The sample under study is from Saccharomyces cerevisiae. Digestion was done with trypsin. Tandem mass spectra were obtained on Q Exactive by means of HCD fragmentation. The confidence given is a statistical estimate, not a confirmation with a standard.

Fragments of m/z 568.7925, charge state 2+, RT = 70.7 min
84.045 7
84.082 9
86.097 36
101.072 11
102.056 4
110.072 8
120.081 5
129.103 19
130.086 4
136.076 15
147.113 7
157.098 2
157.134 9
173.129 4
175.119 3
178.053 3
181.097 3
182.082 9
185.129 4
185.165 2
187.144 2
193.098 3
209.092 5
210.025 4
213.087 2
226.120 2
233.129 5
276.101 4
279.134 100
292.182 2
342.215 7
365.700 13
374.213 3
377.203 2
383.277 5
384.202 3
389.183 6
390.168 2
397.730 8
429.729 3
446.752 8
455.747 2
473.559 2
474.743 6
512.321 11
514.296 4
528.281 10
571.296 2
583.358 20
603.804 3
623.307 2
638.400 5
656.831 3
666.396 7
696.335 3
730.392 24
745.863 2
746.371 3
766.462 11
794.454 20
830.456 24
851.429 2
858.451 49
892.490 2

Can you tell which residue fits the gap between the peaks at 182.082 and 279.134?
A residue mass of 97.053, that of proline (P), matches the observed gap of 97.052.

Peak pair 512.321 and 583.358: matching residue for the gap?
Here the gap is 71.037, a match for alanine (A) with its residue mass of 71.037.

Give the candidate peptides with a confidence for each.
{"RLIEAM[Oxidation]QPY": "firm, 99%"}

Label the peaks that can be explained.
182.082 y1, 279.134 y2, 383.277 b3, 512.321 b4, 583.358 b5, 292.182 b5++, 730.392 b6, 365.700 b6++, 858.451 b7, 429.729 b7++, 389.183 y3-H2O, 390.168 y3-NH3, 666.396 b6-CH4SO, 794.454 b7-CH4SO, 830.456 a7, 226.120 int. QP, 276.101 int. M[Oxidation]Q, 84.045 Imm-E-H2O, 86.097 Imm-L/I, 101.072 Imm-Q, 102.056 Imm-E, 136.076 Imm-Y

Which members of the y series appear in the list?
y1 and y2.

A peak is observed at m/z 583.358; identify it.
The annotation at m/z 583.358 is b5, which stands for the first 5 residues (RLIEA), charge 1+.